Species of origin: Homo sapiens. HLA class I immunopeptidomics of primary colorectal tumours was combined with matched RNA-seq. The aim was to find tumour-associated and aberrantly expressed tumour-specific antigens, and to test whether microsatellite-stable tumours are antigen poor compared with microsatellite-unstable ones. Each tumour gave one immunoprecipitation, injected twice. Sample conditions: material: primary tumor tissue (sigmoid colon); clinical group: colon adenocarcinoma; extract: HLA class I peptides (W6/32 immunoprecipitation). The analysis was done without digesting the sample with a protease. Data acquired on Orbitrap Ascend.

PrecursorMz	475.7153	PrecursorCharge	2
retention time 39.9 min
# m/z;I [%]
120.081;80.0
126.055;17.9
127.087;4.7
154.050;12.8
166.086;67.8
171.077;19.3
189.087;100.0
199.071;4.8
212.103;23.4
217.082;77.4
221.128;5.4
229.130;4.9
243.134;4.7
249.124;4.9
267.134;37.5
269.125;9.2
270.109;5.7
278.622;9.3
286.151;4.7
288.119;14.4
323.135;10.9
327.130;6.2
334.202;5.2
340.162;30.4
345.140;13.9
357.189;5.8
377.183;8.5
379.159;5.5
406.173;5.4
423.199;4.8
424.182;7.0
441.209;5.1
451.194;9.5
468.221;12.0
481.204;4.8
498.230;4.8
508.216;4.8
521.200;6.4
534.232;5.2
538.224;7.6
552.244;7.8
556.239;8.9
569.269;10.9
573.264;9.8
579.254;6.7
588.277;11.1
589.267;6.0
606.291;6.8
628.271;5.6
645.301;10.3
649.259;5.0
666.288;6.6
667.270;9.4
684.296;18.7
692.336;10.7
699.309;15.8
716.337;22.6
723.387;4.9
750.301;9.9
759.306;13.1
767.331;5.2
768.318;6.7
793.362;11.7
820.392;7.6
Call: SEAGPNQTF
Match confidence: 99%
Modified residues: none
Molecular formula: C40H59N11O16
Theoretical neutral mass: 949.4141 Da
Share of listed intensity explained: 68%
Bonds covered: 6 of 8
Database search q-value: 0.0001
Protein match: Gamma-interferon-inducible protein 16 (IFI16, Q16666)
Taxon: Homo sapiens
Measured neutral mass: 949.416 Da
Residues whose order the peaks leave open: S1-E2, P5-N6
Peak assignments:
* 120.081 = F immonium
* 166.086 = y1
* 189.087 = a2
* 199.071 = b2-H2O
* 212.103 = internal-PN
* 217.082 = b2
* 249.124 = y2-H2O
* 267.134 = y2
* 269.125 = internal-GPN
* 270.109 = b3-H2O
* 288.119 = b3
* 327.130 = b4-H2O
* 340.162 = internal-PNQ
* 345.140 = b4
* 377.183 = y3-H2O
* 424.182 = b5-H2O
* 441.209 = internal-PNQT
* 538.224 = b6-H2O
* 556.239 = b6
* 588.277 = y5-H2O
* 589.267 = y5-NH3
* 606.291 = y5
* 645.301 = y6-H2O
* 666.288 = b7-H2O
* 667.270 = b7-NH3
* 684.296 = b7
* 716.337 = y7-H2O
* 767.331 = b8-H2O
* 768.318 = b8-NH3